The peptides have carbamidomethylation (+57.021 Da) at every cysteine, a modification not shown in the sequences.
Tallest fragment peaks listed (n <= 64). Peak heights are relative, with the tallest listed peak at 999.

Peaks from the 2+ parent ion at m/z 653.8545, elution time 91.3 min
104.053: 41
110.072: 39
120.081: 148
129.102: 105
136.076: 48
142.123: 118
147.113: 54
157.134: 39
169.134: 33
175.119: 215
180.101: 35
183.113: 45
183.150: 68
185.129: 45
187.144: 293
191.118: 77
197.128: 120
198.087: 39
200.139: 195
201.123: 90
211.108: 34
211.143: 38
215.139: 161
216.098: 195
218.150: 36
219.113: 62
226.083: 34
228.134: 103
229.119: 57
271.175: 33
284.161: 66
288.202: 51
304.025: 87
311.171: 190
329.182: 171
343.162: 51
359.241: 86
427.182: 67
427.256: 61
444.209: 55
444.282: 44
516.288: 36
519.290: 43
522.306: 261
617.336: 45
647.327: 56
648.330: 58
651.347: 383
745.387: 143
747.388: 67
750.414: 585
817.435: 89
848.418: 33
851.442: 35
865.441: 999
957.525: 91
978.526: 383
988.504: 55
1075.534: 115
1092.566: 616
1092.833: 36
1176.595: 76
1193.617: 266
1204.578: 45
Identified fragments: y1 +R 175.119 | y2 +L 288.202 | y3 +A 359.241 | y4 +Y 522.306 | y5 +E 651.347 | y6 +V 750.414 | y7 +D 865.441 | y8 +L 978.526 | y9 +N 1092.566 | y10 +T 1193.617 | b2 +IT 215.139 | b3 +N 329.182 | y2-NH3 271.175 | y7-NH3 848.418 | y9-NH3 1075.534 | y10-NH3 1176.595 | b2-H2O 197.128 | b3-H2O 311.171 | a2 187.144 | int AL-CO 157.134 | int AL 185.129 | int TN-H2O 198.087 | int NL-CO 200.139 | int LD-CO 201.123 | int TN 216.098 | int NL 228.134 | int LD 229.119 | int NLD 343.162 | int TNLD 444.209 | imm(Y) 136.076
Peptide candidates: {"ITNLDVEYALR": "very high, 99%"}
Modifications: none
Mass error: +1.2 ppm
Backbone bonds with an ion: 10 of 10
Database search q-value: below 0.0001
Species: Helicobacter cinaedi
Observed mass: 1305.694 Da
Order taken from the database: none

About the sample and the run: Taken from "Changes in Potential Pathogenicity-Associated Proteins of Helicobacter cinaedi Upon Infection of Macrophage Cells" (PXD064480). Organism: Helicobacter cinaedi CCUG 18818 = ATCC BAA-847. The sample: strain: ATCC BAA-847. Proteolytic enzyme: trypsin. The mass spectrometer was Q Exactive HF.